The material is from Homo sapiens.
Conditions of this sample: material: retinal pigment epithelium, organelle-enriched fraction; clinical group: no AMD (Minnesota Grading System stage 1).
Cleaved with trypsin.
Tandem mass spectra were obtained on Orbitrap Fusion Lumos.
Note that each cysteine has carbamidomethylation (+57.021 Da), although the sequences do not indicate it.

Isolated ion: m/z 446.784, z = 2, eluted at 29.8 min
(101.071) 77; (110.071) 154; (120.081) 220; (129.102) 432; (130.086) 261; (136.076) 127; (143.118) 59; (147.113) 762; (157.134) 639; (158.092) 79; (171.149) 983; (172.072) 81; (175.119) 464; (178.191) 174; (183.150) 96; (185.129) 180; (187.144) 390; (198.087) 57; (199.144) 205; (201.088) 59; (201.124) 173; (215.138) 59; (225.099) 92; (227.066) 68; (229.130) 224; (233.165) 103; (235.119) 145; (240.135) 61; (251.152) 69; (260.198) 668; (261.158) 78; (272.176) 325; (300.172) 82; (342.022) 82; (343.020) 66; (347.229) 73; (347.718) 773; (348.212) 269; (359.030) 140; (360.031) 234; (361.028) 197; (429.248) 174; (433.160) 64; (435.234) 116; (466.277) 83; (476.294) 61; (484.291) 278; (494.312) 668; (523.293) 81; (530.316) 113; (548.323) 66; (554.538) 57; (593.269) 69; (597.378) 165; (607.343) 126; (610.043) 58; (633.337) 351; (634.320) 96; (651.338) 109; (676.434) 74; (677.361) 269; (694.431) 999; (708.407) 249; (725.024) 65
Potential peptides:
- VVPLHSLK	99%
Mods: none | Molecular formula: C42H73N11O10 | Matched intensity: 43% | Source protein: Prolyl endopeptidase (PREP, P48147) | Protein positions: 644-651 | Measured neutral mass: 891.553 Da
Fragment annotation: y(1) at 147.11, y(2) at 260.20, y(3) at 347.23, y(4) at 484.29, y(5) at 597.38, y(6) at 694.43, y(6)^2 at 347.72, b(2) at 199.14, y(1)-18 at 129.10, y(1)-17 at 130.09, y(4)-18 at 466.28, a(2) at 171.15, internal PLHS at 435.23, internal PLHSL at 548.32, H immonium at 110.07